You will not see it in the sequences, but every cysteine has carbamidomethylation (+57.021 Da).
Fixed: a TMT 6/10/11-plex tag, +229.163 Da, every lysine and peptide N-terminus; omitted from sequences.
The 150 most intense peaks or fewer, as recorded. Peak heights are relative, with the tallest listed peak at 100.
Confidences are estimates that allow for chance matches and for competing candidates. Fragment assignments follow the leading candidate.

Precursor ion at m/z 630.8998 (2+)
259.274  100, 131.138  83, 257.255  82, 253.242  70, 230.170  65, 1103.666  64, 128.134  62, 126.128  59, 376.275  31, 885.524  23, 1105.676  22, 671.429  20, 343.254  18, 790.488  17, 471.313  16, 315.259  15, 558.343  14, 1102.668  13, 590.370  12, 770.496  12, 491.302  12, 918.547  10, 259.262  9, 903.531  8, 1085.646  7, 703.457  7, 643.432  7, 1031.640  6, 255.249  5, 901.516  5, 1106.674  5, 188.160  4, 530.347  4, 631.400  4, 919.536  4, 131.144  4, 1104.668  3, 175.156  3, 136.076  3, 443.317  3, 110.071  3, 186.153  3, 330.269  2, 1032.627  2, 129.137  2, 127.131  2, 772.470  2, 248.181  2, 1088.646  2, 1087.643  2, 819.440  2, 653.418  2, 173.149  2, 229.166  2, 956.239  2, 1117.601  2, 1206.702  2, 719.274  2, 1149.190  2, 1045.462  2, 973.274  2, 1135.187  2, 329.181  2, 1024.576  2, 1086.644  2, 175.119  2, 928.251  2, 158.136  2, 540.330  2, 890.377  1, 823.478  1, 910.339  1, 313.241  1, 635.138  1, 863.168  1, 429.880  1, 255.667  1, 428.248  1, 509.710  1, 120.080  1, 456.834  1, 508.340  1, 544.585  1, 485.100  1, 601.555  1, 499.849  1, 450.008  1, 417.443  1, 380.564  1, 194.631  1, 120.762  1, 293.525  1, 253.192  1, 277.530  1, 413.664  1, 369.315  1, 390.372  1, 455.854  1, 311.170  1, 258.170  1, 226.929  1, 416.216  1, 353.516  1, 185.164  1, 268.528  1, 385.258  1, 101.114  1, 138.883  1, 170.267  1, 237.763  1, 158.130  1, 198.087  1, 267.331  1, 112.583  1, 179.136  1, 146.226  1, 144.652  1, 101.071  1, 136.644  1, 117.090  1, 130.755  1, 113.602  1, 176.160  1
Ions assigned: y1 +K 376.275; y2 +D 491.302; y3 +V 590.370; y4 +L 703.457; y5 +S 790.488; y6 +Q 918.547; b1 +L 343.254; b2 +Q 471.313; b3 +S 558.343; b4 +L 671.429; b5 +V 770.496; b6 +D 885.524; y5-H2O 772.470; y6-NH3 901.516; b3-H2O 540.330; b4-H2O 653.418; a1 315.259; a2 443.317; a3 530.347; a4 643.432; QSL-H2O internal 311.170; QSL internal 329.181; QSLV internal 428.248; immonium Q 101.071; whole tag 230.170; tag reporter 126.128; tag reporter 127.131; tag reporter 128.134; tag reporter 129.137; tag reporter 131.138; tag reporter 131.144
Call: LQSLVDK
Assignment confidence: 98%
Formula: C51[13C]8H103N11[15N]2O16; Calculated monoisotopic mass: 1259.7855 Da; Intensity explained: 50%; Backbone bonds with an ion: 6 of 6; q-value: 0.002; Neutral mass: 1259.785 Da; Order taken from the database: none

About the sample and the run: Sample from Mytilus galloprovincialis. Cleaved with trypsin. Instrument for these spectra: LTQ Orbitrap Elite.